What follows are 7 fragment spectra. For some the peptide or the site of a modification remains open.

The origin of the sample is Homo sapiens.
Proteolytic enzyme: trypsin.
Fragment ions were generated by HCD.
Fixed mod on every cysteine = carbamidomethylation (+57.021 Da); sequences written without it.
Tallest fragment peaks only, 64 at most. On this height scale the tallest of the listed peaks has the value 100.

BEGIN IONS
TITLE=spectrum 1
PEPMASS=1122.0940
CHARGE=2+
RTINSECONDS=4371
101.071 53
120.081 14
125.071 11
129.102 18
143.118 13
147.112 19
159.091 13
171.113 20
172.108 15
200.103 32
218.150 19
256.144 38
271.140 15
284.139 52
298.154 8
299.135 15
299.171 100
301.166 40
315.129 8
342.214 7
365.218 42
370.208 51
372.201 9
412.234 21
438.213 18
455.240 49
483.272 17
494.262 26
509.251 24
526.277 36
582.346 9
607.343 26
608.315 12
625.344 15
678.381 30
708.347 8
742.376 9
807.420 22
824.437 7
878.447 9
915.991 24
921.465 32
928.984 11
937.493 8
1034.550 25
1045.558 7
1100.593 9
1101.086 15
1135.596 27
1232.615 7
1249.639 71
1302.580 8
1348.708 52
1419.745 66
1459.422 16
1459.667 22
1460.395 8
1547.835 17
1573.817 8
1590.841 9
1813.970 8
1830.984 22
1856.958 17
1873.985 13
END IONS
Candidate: VAQAPWK(+43.01)AVNTLNEALEFAK
Probability: 99%
Modifications: carbamylation on K7 | Chemical formula: C102H159N27O30 | Explained intensity: 75% | Neutral mass: 2242.173 Da
Peak labels:
ion	m/z
y1	147.11
y2	218.15
y3	365.22
y4	494.26
y5	607.34
y6	678.38
y7	807.42
y8	921.47
y9	1034.55
y10	1135.60
y11	1249.64
y12	1348.71
y13	1419.75
y14	1590.84
y16	1873.99
y16²⁺	937.49
b2	171.11
b3	299.17
b4	370.21
b7	824.44
y1-H2O	129.10
y11-NH3	1232.62
y14-NH3	1573.82
y16-NH3	1856.96
y16-NH3²⁺	928.98
b8-NH3	878.45
a2	143.12
a4	342.21
internal AQ-CO	172.11
internal AQ	200.10
internal PW-CO	256.14
internal AQA	271.14
internal PW	284.14
internal NEA	315.13
internal PWK(+43.01)	455.24
internal APWK(+43.01)	526.28
internal PWK(+43.01)AV	625.34
Imm-Q	101.07
Imm-F	120.08
Imm-W	159.09

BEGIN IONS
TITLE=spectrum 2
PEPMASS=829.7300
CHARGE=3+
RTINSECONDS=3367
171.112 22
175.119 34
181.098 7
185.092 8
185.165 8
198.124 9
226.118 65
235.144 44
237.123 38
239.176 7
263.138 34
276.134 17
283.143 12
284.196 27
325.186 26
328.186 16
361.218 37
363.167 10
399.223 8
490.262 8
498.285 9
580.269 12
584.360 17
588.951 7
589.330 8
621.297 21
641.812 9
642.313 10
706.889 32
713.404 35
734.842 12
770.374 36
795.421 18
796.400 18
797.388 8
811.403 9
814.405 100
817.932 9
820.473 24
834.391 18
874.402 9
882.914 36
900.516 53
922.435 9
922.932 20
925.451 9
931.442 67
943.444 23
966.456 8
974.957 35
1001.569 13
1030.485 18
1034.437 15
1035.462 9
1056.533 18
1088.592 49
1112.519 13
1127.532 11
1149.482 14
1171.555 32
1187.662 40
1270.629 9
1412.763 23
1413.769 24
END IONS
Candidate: VYFQSPPGAAGEGPGGADDEGPVRR via the M+1 peak
Probability: 90%
Modifications: none | Chemical formula: C107H160N32O37 | Explained intensity: 35% | Neutral mass: 2486.168 Da (M+1 peak)
Peak labels:
ion	m/z
y1	175.12
y5	584.36
y6	713.40
y13²⁺	641.81
y15²⁺	734.84
y18²⁺	834.39
y19²⁺	882.91
y20²⁺	931.44
y21²⁺	974.96
y23²⁺	1112.52
b2	263.14
y7-NH3	811.40
y8-H2O	925.45
y19-NH3²⁺	874.40
y20-H2O²⁺	922.44
y20-NH3²⁺	922.93
a2	235.14
internal PGA	226.12
internal FQS	363.17
y13²⁺ iso1	642.31

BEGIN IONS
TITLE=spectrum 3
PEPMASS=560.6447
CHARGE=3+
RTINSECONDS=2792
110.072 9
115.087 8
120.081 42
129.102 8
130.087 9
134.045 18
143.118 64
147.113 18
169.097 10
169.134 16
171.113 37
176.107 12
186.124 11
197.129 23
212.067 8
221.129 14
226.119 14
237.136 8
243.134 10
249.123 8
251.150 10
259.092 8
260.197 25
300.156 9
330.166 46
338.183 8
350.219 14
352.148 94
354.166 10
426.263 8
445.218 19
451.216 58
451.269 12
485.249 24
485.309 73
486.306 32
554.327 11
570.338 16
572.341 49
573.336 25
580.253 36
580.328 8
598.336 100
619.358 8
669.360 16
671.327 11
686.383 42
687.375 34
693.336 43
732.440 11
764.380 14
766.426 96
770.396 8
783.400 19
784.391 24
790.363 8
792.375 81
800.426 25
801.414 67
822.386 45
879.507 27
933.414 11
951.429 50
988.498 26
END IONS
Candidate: FTVHIPALN(+0.98)NSPQLK
Probability: 55%
Alternatives: FTVHIPALNN(+0.98)SPQLK [25%]; FTVHIPALNNSPQLK via the M+1 peak [15%]
Neutral mass: 1678.912 Da
Peak labels for the leading candidate:
ion	m/z
y1	147.11
y2	260.20
y4	485.31
y5	572.34
y6	686.38
y7	801.41
b2	249.12
b4	485.25
b5	598.34
b7	766.43
b8	879.51
y1-H2O	129.10
y1-NH3	130.09
y5-H2O	554.33
y6-NH3	669.36
y7-H2O	783.40
y7-NH3	784.39
b5-H2O	580.33
a2	221.13
a5	570.34
internal ALN(+0.98)	300.16
internal TVH	338.18
internal VHI	350.22
internal TVHI	451.27
Imm-H	110.07
Imm-F	120.08

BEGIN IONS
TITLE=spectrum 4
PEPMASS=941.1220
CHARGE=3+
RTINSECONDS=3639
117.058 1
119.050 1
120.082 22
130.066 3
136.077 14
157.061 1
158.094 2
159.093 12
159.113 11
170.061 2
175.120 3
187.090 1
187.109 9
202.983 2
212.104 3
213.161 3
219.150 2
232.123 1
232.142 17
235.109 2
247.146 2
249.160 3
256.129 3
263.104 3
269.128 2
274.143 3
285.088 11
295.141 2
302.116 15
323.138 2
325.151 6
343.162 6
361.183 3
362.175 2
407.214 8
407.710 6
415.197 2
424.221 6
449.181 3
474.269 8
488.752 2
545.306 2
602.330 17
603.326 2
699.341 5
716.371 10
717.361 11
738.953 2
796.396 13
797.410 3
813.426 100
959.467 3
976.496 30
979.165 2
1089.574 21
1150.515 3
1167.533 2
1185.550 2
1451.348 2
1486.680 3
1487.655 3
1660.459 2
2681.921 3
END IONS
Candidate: SVSSVGNYDYIWDFVLYPNGALEGR
Probability: 99%
Modifications: none | Chemical formula: C130H185N31O40 | Explained intensity: 84% | Neutral mass: 2820.344 Da
Peak labels:
ion	m/z
y1	175.12
y2	232.14
y3	361.18
y4	474.27
y5	545.31
y6	602.33
y7	716.37
y8	813.43
y8²⁺	407.21
y9	976.50
y9²⁺	488.75
y10	1089.57
b2	187.11
b3	274.14
b11	1185.55
y1-NH3	158.09
y7-NH3	699.34
y8-NH3	796.40
y9-NH3	959.47
y13-NH3²⁺	717.36
b3-H2O	256.13
b4-H2O	343.16
b11-H2O	1167.53
a2	159.11
internal PN	212.10
internal VL	213.16
internal FV-CO	219.15
internal DF-CO	235.11
internal FV	247.15
internal DF	263.10
internal PNG	269.13
internal WD	302.12
internal DFV	362.18
internal IWD	415.20
internal WDF	449.18
Imm-F	120.08
Imm-Y	136.08
Imm-W	159.09

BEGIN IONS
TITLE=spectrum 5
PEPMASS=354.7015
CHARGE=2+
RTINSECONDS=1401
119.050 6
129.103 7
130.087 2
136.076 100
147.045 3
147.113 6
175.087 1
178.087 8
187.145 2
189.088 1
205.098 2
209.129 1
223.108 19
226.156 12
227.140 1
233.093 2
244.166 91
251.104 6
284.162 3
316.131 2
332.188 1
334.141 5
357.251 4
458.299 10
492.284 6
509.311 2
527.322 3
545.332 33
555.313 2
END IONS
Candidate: YSTIPK
Probability: 99%
Modifications: none | Chemical formula: C33H53N7O10 | Explained intensity: 89% | Neutral mass: 707.388 Da
Peak labels:
ion	m/z
y1	147.11
y2	244.17
y3	357.25
y4	458.30
y5	545.33
b2	251.10
y1-H2O	129.10
y1-NH3	130.09
y2-H2O	226.16
y2-NH3	227.14
y5-H2O	527.32
b2-H2O	233.09
b3-H2O	334.14
a2	223.11
internal ST	189.09
Imm-Y	136.08

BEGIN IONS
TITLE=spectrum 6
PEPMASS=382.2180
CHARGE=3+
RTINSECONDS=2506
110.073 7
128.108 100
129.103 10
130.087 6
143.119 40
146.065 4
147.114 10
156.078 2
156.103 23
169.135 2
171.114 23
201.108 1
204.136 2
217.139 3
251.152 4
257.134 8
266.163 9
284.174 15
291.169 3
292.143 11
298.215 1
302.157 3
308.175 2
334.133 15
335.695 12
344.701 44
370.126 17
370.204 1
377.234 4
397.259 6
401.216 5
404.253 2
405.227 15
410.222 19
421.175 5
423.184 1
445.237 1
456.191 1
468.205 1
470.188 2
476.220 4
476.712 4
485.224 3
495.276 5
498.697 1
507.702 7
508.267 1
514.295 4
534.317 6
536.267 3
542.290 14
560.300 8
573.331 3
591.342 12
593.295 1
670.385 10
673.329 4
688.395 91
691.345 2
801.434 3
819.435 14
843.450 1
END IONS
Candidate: (+42.01)-IGIMPGHIHK
Probability: 99%
Modifications: acetylation on the N-terminus | Chemical formula: C52H85N15O12S | Explained intensity: 76% | Neutral mass: 1143.632 Da
Peak labels:
ion	m/z
y1	147.11
y2	284.17
y3	397.26
y4	534.32
y5	591.34
y6	688.40
y6²⁺	344.70
y7	819.44
y7²⁺	410.22
y9²⁺	495.28
b1	156.10
y1-H2O	129.10
y1-NH3	130.09
y2-H2O	266.16
a1	128.11
a3	298.22
internal GI-CO	143.12
internal GI	171.11
internal HI	251.15
internal PGH	292.14
internal GIM	302.16
internal GHI	308.18
internal PGHI	405.23
internal MPGH	423.18
internal GHIH	445.24
internal PGHIH	542.29
Imm-H	110.07

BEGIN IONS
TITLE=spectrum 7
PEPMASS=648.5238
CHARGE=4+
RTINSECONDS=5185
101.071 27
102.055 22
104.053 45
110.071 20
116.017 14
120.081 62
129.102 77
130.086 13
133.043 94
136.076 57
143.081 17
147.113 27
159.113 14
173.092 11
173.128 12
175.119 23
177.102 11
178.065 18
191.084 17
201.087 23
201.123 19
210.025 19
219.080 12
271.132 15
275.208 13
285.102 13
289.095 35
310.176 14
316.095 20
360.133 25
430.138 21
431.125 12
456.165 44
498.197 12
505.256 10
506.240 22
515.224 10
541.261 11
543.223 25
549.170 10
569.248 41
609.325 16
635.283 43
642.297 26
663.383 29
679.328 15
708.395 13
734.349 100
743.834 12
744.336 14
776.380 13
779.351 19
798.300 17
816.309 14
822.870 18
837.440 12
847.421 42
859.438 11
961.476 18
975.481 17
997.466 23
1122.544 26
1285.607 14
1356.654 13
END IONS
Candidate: M(+15.99)HGNLCSMCQAYFQAENEEKK
Probability: 99%
Modifications: oxidation on M1 | Chemical formula: C106H163N31O37S4 | Explained intensity: 56% | Neutral mass: 2590.066 Da
Peak labels:
ion	m/z
y1	147.11
y2	275.21
y6	776.38
y7	847.42
y8	975.48
y9	1122.54
y10	1285.61
y11	1356.65
y13²⁺	822.87
b2	285.10
b4	456.17
b5	569.25
b7	816.31
y1-H2O	129.10
y1-NH3	130.09
y12-NH3²⁺	734.35
b7-H2O	798.30
internal CQA	360.13
Imm-Q	101.07
Imm-E	102.06
Imm-M	104.05
Imm-H	110.07
Imm-F	120.08
Imm-C(cam)	133.04
Imm-Y	136.08